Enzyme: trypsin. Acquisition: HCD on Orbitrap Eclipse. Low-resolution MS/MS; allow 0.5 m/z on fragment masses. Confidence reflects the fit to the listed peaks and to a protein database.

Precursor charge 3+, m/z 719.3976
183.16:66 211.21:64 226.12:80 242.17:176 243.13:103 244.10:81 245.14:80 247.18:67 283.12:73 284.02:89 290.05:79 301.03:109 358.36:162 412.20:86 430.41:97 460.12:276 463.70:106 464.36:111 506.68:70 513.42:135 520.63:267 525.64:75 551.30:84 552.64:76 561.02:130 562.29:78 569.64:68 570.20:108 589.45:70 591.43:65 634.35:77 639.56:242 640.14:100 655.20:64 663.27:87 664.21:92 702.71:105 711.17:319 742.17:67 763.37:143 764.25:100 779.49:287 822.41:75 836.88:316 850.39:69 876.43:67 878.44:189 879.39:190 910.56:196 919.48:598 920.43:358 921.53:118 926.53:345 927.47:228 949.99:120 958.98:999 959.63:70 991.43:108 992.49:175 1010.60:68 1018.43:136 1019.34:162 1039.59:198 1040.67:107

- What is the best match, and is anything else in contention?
  IRLPPGEYIVVPSTFEPNK (confidence 98%)

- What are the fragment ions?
  242.17 [a2+], 358.36 [y3+], 463.70 [b8++], 520.63 [b9++], 561.02 [b10-H2O++], 570.20 [b10++], 711.17 [b13++], 763.37 [b7+], 822.41 [y7+], 919.48 [y8+], 920.43 [y8+ 13C], 926.53 [b8+], 927.47 [b8+ 13C], 1018.43 [y9+], 1039.59 [b9+], 1040.67 [b9+ 13C]

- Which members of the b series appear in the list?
  b7, b8, b9, b10 and b13.